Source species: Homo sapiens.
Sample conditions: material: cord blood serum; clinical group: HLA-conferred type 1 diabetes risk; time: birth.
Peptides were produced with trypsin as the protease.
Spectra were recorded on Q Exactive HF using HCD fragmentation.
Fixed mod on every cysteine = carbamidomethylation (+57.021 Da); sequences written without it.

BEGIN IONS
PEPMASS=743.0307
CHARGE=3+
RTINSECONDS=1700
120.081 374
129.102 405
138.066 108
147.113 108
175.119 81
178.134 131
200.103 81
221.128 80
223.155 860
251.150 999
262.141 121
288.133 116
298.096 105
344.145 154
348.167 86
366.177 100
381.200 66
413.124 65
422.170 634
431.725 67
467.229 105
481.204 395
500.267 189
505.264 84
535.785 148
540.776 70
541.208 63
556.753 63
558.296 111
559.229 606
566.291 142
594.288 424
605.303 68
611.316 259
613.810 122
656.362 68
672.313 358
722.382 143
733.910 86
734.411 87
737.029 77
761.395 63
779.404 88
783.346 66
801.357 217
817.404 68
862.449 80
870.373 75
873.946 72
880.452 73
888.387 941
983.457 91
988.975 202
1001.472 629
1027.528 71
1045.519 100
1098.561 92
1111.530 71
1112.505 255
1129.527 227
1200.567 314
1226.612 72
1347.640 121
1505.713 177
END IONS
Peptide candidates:
1. HLDDLKGTFAQLSELHCDK, 99%
PTMs: only the fixed ones
Formula: C96H151N27O32S
Monoisotopic mass: 2226.0739 Da
Error: -1.6 ppm
Bonds covered: 18 of 18
Precursor neutral mass: 2226.070 Da
Residues whose order the peaks leave open: none
Marked peaks:
120.081 → imm. F
129.102 → y1-H2O
147.113 → y1
200.103 → int AQ
223.155 → a2
251.150 → b2
262.141 → y2
298.096 → int HC
344.145 → int LDD
348.167 → b3-H2O
366.177 → b3
381.200 → b7-H2O^2+
413.124 → int HCD
422.170 → y3
431.725 → b8-H2O^2+
481.204 → b4
505.264 → b9-H2O^2+
540.776 → b10-H2O^2+
556.753 → y9-NH3^2+
559.229 → y4
566.291 → a5
594.288 → b5
605.303 → b11-NH3^2+
613.810 → b11^2+
672.313 → y5
722.382 → b6
737.029 → precursor-H2O^3+
761.395 → b7-H2O
779.404 → b7
783.346 → y6-H2O
801.357 → y6
817.404 → y14^2+
862.449 → b8-H2O
870.373 → y7-H2O
873.946 → y15^2+
880.452 → b8
888.387 → y7
983.457 → y8-H2O
988.975 → y17^2+
1001.472 → y8
1027.528 → b9
1045.519 → y18^2+
1098.561 → b10
1111.530 → y9-H2O
1112.505 → y9-NH3
1129.527 → y9
1200.567 → y10
1226.612 → b11
1347.640 → y11
1505.713 → y13